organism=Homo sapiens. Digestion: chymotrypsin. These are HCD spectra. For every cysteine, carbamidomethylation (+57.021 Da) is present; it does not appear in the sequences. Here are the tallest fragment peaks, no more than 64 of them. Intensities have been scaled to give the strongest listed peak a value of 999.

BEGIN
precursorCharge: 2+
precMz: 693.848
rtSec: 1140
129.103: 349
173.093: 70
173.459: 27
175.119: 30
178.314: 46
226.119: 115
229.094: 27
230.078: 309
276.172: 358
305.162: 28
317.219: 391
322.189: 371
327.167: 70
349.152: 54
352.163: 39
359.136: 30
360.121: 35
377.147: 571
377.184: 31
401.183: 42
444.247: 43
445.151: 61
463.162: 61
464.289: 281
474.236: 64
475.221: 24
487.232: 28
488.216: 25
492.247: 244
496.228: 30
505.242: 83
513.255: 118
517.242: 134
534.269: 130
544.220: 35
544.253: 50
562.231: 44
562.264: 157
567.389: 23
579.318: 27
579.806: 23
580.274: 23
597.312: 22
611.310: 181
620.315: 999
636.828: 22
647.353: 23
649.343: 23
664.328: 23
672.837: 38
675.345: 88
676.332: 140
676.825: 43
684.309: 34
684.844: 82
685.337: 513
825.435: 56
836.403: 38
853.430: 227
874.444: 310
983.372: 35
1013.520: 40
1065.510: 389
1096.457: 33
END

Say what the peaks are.
* 229.094 = b_2
* 305.162 = y_2-NH3
* 322.189 = y_2
* 496.228 = b_4-NH3
* 513.255 = b_4
* 517.242 = y_4-NH3
* 534.269 = y_4
* 579.806 = y_10++
* 611.310 = b_11++
* 636.828 = y_11++
* 684.844 = p-H2O++
* 685.337 = p-NH3++
* 825.435 = a_8
* 836.403 = b_8-NH3
* 853.430 = b_8
* 874.444 = y_8
* 1013.520 = y_9-NH3
* 1065.510 = b_10

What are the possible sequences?
* NNQRPSGVPDRF	0.99